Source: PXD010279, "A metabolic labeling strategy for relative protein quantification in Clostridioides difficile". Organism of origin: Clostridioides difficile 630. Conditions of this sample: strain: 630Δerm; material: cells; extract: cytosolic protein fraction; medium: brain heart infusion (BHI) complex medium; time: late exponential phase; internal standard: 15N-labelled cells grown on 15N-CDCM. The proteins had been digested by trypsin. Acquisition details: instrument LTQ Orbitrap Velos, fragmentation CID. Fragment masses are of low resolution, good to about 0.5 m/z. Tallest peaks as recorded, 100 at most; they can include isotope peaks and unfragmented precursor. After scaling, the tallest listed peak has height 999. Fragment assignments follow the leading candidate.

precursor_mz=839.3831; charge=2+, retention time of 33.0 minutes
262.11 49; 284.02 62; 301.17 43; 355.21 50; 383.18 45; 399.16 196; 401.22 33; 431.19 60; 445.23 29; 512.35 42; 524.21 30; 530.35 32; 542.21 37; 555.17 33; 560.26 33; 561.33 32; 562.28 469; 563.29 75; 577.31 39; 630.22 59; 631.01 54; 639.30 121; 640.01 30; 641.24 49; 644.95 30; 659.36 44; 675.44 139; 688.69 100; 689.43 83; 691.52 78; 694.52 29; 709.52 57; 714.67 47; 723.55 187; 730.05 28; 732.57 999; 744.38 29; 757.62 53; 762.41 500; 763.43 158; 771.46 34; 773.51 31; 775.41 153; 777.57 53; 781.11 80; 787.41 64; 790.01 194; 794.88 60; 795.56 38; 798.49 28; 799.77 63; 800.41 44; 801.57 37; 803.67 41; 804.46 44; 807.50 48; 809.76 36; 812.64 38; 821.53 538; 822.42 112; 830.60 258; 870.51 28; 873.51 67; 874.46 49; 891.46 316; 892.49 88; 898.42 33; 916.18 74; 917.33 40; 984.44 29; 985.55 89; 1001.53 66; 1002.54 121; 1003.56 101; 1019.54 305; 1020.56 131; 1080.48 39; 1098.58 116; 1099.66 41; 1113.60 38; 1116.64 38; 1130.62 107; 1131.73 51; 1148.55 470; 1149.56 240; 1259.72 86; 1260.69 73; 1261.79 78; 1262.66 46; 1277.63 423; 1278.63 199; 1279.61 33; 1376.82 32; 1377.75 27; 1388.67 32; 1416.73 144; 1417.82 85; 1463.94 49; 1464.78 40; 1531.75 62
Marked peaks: 262.11 is y2, 399.16 is y3, 562.28 is y4, 675.44 is y5, 762.41 is y6, 891.46 is y7, 1019.54 is y8, 1148.55 is y9, 1277.63 is y10, 639.30 is y10^2, 1376.82 is y11, 732.57 is y12^2, 790.01 is y13^2, 401.22 is b4, 530.35 is b5, 659.36 is b6, 787.41 is b7, 1116.64 is b10, 1279.61 is b11, 1416.73 is b12, 1531.75 is b13, 744.38 is y6-H2O, 873.51 is y7-H2O, 1001.53 is y8-H2O, 1002.54 is y8-NH3, 1130.62 is y9-H2O, 723.55 is y12-H2O^2, 383.18 is b4-H2O, 512.35 is b5-H2O, 641.24 is b6-H2O, 898.42 is b8-H2O, 985.55 is b9-H2O, 1098.58 is b10-H2O, 1388.67 is a12, 830.60 is p-H2O^2, 563.29 is y4 isotope, 763.43 is y6 isotope, 892.49 is y7 isotope, 1020.56 is y8 isotope, 1131.73 is y9-H2O isotope, 1149.56 is y9 isotope, 1278.63 is y10 isotope, 1377.75 is y11 isotope, 1417.82 is b12 isotope
Matches:
  VDSVEEQESIYHDK 99%
Modified residues: none; Chemical formula: C71H108N18O29; Precursor error: -0.8 ppm; Intensity explained: 67%; Cleavages seen: 13 of 13; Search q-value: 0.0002; Protein match: DUF3866 family protein (CD630_12190, Q18B83); Measured neutral mass: 1676.752 Da